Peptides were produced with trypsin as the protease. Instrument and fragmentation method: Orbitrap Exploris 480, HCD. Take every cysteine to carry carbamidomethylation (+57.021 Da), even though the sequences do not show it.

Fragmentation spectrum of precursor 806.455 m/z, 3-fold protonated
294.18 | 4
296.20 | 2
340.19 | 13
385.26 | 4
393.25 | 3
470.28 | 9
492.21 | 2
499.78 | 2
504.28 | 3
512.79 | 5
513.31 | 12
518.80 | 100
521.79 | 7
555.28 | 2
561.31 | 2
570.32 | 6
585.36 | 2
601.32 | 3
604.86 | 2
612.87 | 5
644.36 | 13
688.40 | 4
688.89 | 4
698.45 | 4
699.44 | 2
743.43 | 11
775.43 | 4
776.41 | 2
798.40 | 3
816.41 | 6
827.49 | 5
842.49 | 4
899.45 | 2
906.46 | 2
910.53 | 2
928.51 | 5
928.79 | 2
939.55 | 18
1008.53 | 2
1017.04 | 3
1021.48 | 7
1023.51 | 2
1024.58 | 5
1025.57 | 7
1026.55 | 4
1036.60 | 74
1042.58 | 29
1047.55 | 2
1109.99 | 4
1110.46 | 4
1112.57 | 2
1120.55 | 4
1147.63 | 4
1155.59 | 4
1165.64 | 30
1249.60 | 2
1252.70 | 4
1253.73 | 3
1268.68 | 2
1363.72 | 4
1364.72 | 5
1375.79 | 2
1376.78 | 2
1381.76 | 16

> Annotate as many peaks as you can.
y3 +PLR = 385.26, y5 +GA = 513.31, y6 +M = 644.36, y7 +V = 743.43, y8 +V = 842.49, y9 +P = 939.55, y9^2 = 470.28, y10 +P = 1036.60, y10^2 = 518.80, y11 +E = 1165.64, y13^2 +PI = 688.40, b5 = 585.36, b6 +L = 698.45, b7 +E = 827.49, b9 +TN = 1042.58, b9^2 = 521.79, b10^2 +P = 570.32, b12 +IE = 1381.76, y11-H2O = 1147.63, b8-H2O = 910.53, b9-H2O = 1024.58, b9-H2O^2 = 512.79, b10-H2O^2 = 561.31, b19-NH3^2 = 1008.53, int. PPV = 294.18, int. PVV = 296.20, int. PIE = 340.19, int. PPVV = 393.25

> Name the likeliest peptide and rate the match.
LIKTELETNPIEPPVVMGAPLR (very strong)

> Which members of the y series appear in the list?
y3, y5, y6, y7, y8, y9, y10, y11 and y13.

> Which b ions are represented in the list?
b5, b6, b7, b9, b10 and b12.

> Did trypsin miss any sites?
The missed-cleavage count is 1, with no cut after K3.